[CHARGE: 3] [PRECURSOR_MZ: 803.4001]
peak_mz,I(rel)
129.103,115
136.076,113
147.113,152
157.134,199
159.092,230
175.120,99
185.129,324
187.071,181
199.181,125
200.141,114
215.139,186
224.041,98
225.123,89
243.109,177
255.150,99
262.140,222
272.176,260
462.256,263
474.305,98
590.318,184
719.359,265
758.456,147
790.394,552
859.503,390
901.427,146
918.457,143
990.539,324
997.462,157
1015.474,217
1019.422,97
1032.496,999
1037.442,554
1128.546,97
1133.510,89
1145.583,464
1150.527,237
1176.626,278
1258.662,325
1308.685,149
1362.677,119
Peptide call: IAETTYENDILINQAEQSLDK 99%
Mods: none
Precursor error: +1.2 ppm
Intensity explained: 64%
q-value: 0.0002
Protein: Uncharacterized protein YvbH (yvbH, O32245)
Location: 132-152
Neutral mass: 2407.178 Da
Order taken from the database: I1-A2, E3-D9, S18-L19
Matched peaks: 147.113 [y1] | 262.140 [y2] | 462.256 [y4] | 590.318 [y5] | 719.359 [y6] | 790.394 [y7] | 918.457 [y8] | 1032.496 [y9] | 1145.583 [y10] | 1258.662 [y11] | 185.129 [b2] | 1037.442 [b9] | 1150.527 [b10] | 129.103 [y1-H2O] | 901.427 [y8-NH3] | 1015.474 [y9-NH3] | 1128.546 [y10-NH3] | 1133.510 [b10-NH3] | 157.134 [a2] | 243.109 [internal NQ] | 136.076 [immonium Y]

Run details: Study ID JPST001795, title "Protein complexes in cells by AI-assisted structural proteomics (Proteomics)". The biological material was derived from Bacillus subtilis subsp. subtilis str. 168. Cleaved with trypsin. Acquisition instrument: Q Exactive.